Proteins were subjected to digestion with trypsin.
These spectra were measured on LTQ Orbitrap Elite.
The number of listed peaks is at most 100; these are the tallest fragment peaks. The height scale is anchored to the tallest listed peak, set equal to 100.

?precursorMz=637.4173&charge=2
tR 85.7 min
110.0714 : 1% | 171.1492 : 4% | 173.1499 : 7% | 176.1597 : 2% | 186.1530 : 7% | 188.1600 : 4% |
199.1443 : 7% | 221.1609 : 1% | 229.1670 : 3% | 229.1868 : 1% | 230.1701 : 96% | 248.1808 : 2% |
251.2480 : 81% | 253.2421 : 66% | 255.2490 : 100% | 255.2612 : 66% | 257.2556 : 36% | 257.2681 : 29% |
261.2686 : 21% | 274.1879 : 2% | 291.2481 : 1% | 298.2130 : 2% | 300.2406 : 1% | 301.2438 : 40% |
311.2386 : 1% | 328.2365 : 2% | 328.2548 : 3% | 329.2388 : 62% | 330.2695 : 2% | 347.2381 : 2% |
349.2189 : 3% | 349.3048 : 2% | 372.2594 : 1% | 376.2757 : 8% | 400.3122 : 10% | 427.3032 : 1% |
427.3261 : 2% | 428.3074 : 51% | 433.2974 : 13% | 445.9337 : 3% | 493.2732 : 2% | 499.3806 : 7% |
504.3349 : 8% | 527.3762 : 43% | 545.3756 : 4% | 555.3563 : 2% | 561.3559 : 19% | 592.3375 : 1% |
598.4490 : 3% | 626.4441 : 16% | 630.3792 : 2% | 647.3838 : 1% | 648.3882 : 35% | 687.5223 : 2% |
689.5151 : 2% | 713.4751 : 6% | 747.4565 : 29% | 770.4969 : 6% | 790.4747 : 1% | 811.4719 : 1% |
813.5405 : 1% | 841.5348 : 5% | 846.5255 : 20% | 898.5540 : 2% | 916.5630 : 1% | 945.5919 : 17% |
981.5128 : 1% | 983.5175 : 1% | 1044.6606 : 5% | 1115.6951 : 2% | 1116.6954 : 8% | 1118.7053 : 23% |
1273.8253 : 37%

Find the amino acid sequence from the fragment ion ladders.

The precursor at m/z 637.4173, charge 2+, has a neutral mass of 1272.820 Da.

Here is the y series, read from the C-terminus and starting from water plus a proton (19.018):
y1 376.2757: +357.2579 = K(+229.16)
y2 433.2974: +57.0217 = G
y3 504.3349: +71.0375 = A
y4 561.3559: +57.0210 = G
y5 648.3882: +87.0323 = S
y6 747.4565: +99.0683 = V
y7 846.5255: +99.0690 = V
y8 945.5919: +99.0664 = V
Intact peptide (MH+) less the final y ion: 328.24 = V with the terminal +229.16

b series read N-terminus first; origin at a proton (1.007):
b1 329.2388: +328.2315 = V with the terminal +229.16
b2 428.3074: +99.0686 = V
b3 527.3762: +99.0688 = V
b4 626.4441: +99.0679 = V
b5 713.4751: +87.0310 = S
b6 770.4969: +57.0218 = G
b7 841.5348: +71.0379 = A
b8 898.5540: +57.0192 = G
Final b -> MH+ less water: 357.26 = K(+229.16)

Record: peptide (tmt)-VVVVSGAGK(tmt), matched; mass 1272.817 Da, calculated.

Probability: 0.99
Peak assignments: 376.2757 y(1); 433.2974 y(2); 504.3349 y(3); 561.3559 y(4); 648.3882 y(5); 747.4565 y(6); 846.5255 y(7); 945.5919 y(8); 329.2388 b(1); 428.3074 b(2); 527.3762 b(3); 626.4441 b(4); 713.4751 b(5); 770.4969 b(6); 841.5348 b(7); 898.5540 b(8); 630.3792 y(5)-H2O; 301.2438 a(1); 400.3122 a(2); 499.3806 a(3); 598.4490 a(4); 813.5405 a(7); 1273.8253 precursor; 298.2130 internal-VVV; 230.1701 tag ion